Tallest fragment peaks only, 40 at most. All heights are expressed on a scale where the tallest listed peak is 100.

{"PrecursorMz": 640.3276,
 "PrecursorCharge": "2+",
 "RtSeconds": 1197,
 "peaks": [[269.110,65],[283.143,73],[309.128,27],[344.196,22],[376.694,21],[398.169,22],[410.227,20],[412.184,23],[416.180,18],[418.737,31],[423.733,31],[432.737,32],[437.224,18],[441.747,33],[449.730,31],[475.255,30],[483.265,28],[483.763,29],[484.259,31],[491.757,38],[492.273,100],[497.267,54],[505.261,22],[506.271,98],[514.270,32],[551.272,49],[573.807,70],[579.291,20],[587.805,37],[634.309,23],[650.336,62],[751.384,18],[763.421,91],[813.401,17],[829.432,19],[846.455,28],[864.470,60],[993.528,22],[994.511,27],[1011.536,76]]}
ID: GNHKNVLTFYS
Confidence in the match: 99%
Modified residues: none
Elemental formula: C58H86N16O17
Calculated mass: 1278.6357 Da
Error: +3.9 ppm
Intensity explained: 56%
Bonds covered: 8 of 10
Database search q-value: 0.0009
Taxon: Mus musculus
Residues the ladder does not order: G1-H3
Peaks accounted for:
269.110  y2
309.128  b3
398.169  y3-H2O
412.184  int. TFY
416.180  y3
423.733  b8-H2O^2
432.737  b8^2
437.224  b4
497.267  b9-H2O^2
506.271  b9^2
551.272  b5
579.291  b10-NH3^2
587.805  b10^2
650.336  b6
763.421  b7
846.455  b8-H2O
864.470  b8
993.528  b9-H2O
994.511  b9-NH3
1011.536  b9

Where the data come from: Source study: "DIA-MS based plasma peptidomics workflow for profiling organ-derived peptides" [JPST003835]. The sample was prepared from Mus musculus. Conditions of this sample: material: kidney; extract: endogenous peptide extract. No protease was added before measurement. For these measurements the instrument was timsTOF HT.